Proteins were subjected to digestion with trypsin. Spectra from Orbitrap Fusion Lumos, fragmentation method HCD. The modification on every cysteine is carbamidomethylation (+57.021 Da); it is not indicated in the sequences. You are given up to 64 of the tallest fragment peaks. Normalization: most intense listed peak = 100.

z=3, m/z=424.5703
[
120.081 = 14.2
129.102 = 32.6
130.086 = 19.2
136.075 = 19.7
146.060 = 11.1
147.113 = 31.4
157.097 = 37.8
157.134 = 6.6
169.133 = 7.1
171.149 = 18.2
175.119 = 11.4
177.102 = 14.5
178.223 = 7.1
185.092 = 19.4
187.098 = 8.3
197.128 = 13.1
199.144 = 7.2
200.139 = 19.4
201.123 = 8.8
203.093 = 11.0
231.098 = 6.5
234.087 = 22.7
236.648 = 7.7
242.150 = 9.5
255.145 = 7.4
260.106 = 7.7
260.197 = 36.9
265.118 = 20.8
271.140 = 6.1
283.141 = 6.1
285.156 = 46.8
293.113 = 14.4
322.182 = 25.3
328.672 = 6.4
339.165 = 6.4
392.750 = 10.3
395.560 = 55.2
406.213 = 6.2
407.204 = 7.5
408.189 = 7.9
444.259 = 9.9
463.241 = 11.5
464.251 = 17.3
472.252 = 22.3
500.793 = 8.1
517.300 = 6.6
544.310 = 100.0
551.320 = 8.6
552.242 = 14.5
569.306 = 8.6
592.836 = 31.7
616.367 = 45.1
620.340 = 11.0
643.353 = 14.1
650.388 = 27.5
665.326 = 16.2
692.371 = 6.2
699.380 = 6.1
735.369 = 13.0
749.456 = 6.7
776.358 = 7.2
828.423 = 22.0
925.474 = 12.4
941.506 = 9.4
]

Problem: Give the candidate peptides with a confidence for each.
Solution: {"SPSIRN(+0.98)VQELK": "high"}

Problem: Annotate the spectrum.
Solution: 129.102 y1-H2O, 130.086 y1-NH3, 147.113 y1, 157.097 a2, 185.092 b2, 260.197 y2, 328.672 b6^2+, 395.560 y10^3+, 472.252 internal SIRN(+0.98), 500.793 y8^2+, 517.300 y4, 544.310 y9^2+, 569.306 internal PSIRN(+0.98), 592.836 y10^2+, 616.367 y5